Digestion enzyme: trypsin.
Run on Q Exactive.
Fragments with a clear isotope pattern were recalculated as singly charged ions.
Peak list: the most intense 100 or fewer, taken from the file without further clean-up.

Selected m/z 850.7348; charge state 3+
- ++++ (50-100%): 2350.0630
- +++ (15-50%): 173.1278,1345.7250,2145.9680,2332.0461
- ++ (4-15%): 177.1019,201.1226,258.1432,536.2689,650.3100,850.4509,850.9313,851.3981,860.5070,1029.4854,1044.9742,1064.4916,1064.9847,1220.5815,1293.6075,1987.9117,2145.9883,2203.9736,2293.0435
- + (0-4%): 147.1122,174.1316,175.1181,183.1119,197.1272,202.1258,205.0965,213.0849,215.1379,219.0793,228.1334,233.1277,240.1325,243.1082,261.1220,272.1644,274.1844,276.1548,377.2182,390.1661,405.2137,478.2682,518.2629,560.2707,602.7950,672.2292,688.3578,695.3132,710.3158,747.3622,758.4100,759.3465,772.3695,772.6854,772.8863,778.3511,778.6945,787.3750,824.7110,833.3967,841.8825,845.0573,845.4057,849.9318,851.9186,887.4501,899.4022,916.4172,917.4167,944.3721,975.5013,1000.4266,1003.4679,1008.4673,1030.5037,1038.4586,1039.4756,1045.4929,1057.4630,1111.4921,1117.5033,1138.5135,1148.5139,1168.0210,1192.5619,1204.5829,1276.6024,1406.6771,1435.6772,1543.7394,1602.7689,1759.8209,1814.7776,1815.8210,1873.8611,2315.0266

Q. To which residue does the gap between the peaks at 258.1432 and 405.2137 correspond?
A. Subtraction gives 147.0705, which matches the residue mass of phenylalanine (F) (147.0684).

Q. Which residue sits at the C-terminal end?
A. Lysine (K)

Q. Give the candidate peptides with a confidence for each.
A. TVGFGTNNSEHITYLEHNPYEK - very strong, 99%

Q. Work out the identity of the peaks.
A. [(147.1122, "y1"), (173.1278, "a2"), (174.1316, "a2 13C"), (177.1019, "internal-GF-CO"), (183.1119, "b2-H2O"), (197.1272, "internal-IT-H2O"), (201.1226, "b2"), (202.1258, "b2 13C"), (205.0965, "internal-GF"), (215.1379, "internal-IT"), (233.1277, "internal-PY-CO"), (240.1325, "b3-H2O"), (258.1432, "b3"), (261.1220, "internal-PY"), (276.1548, "y2"), (377.2182, "a4"), (390.1661, "internal-PYE"), (405.2137, "b4"), (518.2629, "y4-H2O"), (536.2689, "y4"), (650.3100, "y5"), (772.3695, "y12++"), (787.3750, "y6"), (845.0573, "parent-NH3+++"), (899.4022, "y7-NH3"), (916.4172, "y7"), (917.4167, "y7 13C"), (1029.4854, "y8"), (1044.9742, "y17++"), (1064.4916, "y18-H2O++"), (1064.9847, "y18-H2O++ 13C"), (1138.5135, "y19-NH3++"), (1192.5619, "y9"), (1276.6024, "y10-NH3"), (1293.6075, "y10"), (1406.6771, "y11"), (1543.7394, "y12"), (1759.8209, "y14"), (1873.8611, "y15"), (1987.9117, "y16"), (2145.9883, "y18"), (2293.0435, "y19"), (2332.0461, "y20-H2O"), (2350.0630, "y20")]